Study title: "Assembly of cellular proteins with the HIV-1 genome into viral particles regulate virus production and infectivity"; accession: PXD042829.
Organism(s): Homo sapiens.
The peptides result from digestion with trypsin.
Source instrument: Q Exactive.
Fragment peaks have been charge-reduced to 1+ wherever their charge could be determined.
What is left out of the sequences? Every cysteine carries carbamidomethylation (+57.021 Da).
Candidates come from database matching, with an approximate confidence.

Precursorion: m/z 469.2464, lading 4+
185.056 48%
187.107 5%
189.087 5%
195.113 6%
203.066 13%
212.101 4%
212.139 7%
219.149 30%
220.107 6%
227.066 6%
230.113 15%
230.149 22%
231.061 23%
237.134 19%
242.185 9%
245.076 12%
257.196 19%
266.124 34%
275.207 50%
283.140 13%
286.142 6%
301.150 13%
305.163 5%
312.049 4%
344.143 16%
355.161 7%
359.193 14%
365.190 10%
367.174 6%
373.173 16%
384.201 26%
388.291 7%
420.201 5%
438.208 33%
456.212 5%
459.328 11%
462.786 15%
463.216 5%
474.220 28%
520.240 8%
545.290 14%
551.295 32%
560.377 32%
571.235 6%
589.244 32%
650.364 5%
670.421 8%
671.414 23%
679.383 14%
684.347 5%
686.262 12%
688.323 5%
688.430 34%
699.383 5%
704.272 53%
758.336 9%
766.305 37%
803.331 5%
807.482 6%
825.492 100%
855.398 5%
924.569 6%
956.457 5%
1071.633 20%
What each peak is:
* 203.066 = a2+
* 212.101 = int(QT-H2O)
* 227.066 = int(ED-H2O)
* 230.113 = int(QT)
* 230.149 = y6+++
* 231.061 = b2+
* 237.134 = int(VH)
* 242.185 = int(IK)
* 245.076 = int(ED)
* 257.196 = y2-H2O+
* 266.124 = int(HQ)
* 275.207 = y2+
* 283.140 = int(QTA-H2O)
* 301.150 = int(QTA)
* 344.143 = int(EDV)
* 355.161 = int(KED-H2O)
* 359.193 = int(TKE)
* 365.190 = int(VHQ)
* 367.174 = int(HQT)
* 373.173 = int(KED)
* 384.201 = int(FVH)
* 388.291 = y3+
* 438.208 = int(HQTA)
* 459.328 = y4+
* 462.786 = y8++
* 474.220 = int(DTKE)
* 560.377 = y5+
* 571.235 = b5-H2O+
* 589.244 = b5+
* 670.421 = y6-H2O+
* 671.414 = y6-NH3+
* 686.262 = b6-H2O+
* 688.430 = y6+
* 704.272 = b6+
* 803.331 = b7+
* 807.482 = y7-H2O+
* 825.492 = y7+
* 924.569 = y8+
* 1071.633 = y9+
Suggested sequence: N[Deamidated]DTKEDVFVHQTAIKK
Estimated probability: 98%
Modifications: deamidation on N1 | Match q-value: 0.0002 | Neutral mass: 1872.956 Da | Order not shown by the fragments: N1-D2, T3-E5